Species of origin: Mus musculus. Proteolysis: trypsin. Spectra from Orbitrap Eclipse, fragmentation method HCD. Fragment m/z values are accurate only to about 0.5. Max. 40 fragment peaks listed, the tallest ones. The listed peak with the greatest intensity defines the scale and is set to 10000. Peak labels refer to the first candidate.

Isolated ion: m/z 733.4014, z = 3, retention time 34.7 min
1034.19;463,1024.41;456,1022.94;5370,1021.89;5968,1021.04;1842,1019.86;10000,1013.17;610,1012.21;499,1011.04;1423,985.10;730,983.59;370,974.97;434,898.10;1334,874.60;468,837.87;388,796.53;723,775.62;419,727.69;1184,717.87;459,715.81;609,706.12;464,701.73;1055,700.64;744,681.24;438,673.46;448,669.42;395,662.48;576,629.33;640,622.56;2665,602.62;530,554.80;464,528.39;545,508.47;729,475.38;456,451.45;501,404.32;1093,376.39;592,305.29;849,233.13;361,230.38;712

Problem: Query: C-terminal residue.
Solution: Lysine [K].

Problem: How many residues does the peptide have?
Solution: 15 residues.

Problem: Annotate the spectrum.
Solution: 898.10 y14++; 727.69 precursor-H2O+++; 404.32 b1; 508.47 y2; 796.53 b12++; 376.39 a1; 451.45 y1; 475.38 b2; 775.62 b5

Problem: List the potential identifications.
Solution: [+304.2071]-VAENGVSERDTEVGK[+304.2071]
Assignment confidence: 99%
Other candidates: none